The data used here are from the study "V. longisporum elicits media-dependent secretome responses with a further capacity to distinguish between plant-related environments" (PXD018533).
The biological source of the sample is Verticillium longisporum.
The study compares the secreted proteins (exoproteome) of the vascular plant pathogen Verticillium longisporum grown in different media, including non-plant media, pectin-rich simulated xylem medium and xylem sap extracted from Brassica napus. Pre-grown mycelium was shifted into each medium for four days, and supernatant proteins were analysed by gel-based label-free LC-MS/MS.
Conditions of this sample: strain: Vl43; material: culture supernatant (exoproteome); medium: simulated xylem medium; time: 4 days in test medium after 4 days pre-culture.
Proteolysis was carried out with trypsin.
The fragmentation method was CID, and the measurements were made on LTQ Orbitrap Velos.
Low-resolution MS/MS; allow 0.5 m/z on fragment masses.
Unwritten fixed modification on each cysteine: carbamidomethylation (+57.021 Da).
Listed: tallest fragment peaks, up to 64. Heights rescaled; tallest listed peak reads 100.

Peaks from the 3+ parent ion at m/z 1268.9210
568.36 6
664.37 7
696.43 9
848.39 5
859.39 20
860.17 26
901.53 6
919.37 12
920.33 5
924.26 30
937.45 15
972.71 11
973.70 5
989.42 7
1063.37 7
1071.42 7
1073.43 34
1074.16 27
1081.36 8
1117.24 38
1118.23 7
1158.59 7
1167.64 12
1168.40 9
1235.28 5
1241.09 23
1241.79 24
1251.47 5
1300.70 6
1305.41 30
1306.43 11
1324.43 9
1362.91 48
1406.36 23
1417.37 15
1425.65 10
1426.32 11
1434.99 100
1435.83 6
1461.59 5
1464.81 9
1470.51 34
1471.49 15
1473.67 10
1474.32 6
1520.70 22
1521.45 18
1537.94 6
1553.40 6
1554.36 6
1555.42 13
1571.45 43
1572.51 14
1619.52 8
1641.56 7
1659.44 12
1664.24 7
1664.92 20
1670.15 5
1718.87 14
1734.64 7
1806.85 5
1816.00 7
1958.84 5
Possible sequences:
1. DAQYWTTAGSN[+0.9840]GAFTSPAMKPGTYTQVLYQTEYR 95%
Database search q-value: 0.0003
Precursor neutral mass: 3803.741 Da
Residues whose order the peaks leave open: D1-Y4, G12-A13, P17-A18, P21-Y24, T25-Q26
Ion assignments:
568.36 y4
696.43 y5
859.39 y6
972.71 y7
1071.42 y8
1300.70 y10
1718.87 y14
860.17 y14^2
924.26 y15^2
989.42 y16^2
1073.43 y18^2
1117.24 y19^2
1167.64 y20^2
1241.09 y21^2
1305.41 y23^2
1362.91 y24^2
1406.36 y25^2
1434.99 y26^2
1470.51 y27^2
1520.70 y28^2
1571.45 y29^2
1664.24 y30^2
664.37 b5
937.45 b8
1081.36 b10
1324.43 b13
1659.44 b16
1958.84 b19
1417.37 b27^2
1473.67 b28^2
1555.42 b29^2
1619.52 b30^2
1670.15 b31^2
1734.64 b32^2
1816.00 b33^2
1425.65 y26-18^2
848.39 b7-18
919.37 b8-18
1063.37 b10-18
1641.56 b16-18
1464.81 b28-18^2
1806.85 b33-18^2
973.70 y7 13C